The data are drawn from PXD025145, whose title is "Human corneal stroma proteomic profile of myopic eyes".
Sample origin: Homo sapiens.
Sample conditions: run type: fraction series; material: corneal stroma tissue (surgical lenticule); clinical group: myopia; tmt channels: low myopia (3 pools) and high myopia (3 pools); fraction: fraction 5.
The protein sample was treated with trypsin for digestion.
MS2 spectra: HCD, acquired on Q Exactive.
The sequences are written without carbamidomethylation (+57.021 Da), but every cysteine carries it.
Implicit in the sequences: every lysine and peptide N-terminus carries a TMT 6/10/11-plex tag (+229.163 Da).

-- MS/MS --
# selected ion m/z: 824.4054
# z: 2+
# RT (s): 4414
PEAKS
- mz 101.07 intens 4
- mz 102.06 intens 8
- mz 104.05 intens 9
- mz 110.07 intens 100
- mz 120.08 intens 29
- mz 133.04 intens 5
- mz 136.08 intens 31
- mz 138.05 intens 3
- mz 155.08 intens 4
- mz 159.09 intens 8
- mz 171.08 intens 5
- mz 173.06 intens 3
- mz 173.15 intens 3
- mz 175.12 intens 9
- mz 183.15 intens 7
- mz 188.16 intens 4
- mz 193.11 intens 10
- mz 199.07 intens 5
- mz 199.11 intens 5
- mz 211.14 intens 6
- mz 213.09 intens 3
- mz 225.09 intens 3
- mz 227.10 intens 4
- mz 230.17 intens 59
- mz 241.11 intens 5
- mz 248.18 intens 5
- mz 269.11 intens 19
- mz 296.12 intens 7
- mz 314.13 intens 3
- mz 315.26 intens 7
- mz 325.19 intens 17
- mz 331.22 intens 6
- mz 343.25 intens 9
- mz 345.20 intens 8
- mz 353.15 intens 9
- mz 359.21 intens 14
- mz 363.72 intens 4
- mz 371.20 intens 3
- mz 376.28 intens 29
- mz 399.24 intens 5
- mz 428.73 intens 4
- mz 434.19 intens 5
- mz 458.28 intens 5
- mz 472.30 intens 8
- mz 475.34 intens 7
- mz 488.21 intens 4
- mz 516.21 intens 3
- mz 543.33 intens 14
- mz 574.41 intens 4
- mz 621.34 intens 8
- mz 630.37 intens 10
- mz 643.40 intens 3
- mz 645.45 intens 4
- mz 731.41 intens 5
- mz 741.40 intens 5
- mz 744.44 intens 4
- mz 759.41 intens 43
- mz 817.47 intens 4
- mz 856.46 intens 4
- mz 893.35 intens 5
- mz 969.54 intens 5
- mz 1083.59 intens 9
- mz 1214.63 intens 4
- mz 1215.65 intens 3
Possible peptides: {"EIASEPLNMHMF": 0.99}
Modifications: only the fixed ones | Elemental formula: C70[13C]4H115N16[15N]O21S2 | Theoretical neutral mass: 1646.7999 Da | Precursor mass error: -2.2 ppm | From protein: Collagen alpha-3(VI) chain (COL6A3, P12111) | Position in protein: 187-198 | Organism: Homo sapiens | Termini: one end was not made by the enzyme | Stretches of unproven order: H10-F12
Fragment assignments: immonium E at 102.06; immonium M at 104.05; immonium H at 110.07; immonium F at 120.08; int. PL-CO at 183.15; int. EP-CO at 199.11; int. PL at 211.14; int. EP at 227.10; whole tag at 230.17; int. MH-CO at 241.11; int. MH at 269.11; int. SEP-H2O at 296.12; int. SEP at 314.13; int. PLN at 325.19; a1 at 331.22; b1 at 359.21; y3 at 434.19; b2 at 472.30; b3 at 543.33; b4 at 630.37; a5 at 731.41; b5-H2O at 741.40; b5 at 759.41; b6 at 856.46; b7 at 969.54; b8 at 1083.59; b9 at 1214.63